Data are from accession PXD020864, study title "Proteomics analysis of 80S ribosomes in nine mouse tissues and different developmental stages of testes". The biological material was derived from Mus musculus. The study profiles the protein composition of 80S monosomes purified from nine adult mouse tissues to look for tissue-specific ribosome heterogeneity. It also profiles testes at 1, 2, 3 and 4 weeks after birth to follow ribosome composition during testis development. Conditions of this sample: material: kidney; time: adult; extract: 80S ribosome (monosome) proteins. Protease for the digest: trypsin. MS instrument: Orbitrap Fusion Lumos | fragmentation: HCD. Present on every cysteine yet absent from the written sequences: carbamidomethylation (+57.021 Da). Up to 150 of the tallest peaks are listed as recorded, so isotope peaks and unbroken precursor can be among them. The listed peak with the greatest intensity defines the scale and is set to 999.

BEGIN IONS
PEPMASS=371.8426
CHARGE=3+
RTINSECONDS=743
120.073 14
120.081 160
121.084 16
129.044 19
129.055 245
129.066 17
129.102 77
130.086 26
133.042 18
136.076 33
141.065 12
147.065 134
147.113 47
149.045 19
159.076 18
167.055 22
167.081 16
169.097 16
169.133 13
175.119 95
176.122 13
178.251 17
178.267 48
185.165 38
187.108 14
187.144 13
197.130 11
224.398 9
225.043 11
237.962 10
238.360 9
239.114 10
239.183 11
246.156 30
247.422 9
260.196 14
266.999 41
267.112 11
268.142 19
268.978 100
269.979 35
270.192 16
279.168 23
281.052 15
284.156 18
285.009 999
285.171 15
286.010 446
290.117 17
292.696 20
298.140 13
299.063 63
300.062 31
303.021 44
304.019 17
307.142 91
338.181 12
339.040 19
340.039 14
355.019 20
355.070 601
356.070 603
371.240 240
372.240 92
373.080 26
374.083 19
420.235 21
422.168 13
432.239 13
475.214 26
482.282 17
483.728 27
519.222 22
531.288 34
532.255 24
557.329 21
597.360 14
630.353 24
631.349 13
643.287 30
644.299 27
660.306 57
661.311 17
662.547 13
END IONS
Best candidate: FQRYPDCK (prob. 90%)
Molecular formula: C49H72N14O14S
Monoisotopic mass: 1112.5073 Da
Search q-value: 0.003
Protein: Cysteine sulfinic acid decarboxylase (Csad, Q9DBE0)
Position in protein: 165-172
Precursor neutral mass: 1112.506 Da
Residues the ladder does not order: Q2-R3
Fragment annotation: 120.081 immonium F, 307.142 y2, 129.102 y1-H2O, 147.113 y1, 136.076 immonium Y, 483.728 y7^2+, 130.086 y1-NH3, 475.214 y7-NH3^2+, 519.222 y4, 133.042 immonium C(cam), 290.117 y2-NH3, 121.084 immonium F isotope, 422.168 y3, 432.239 b3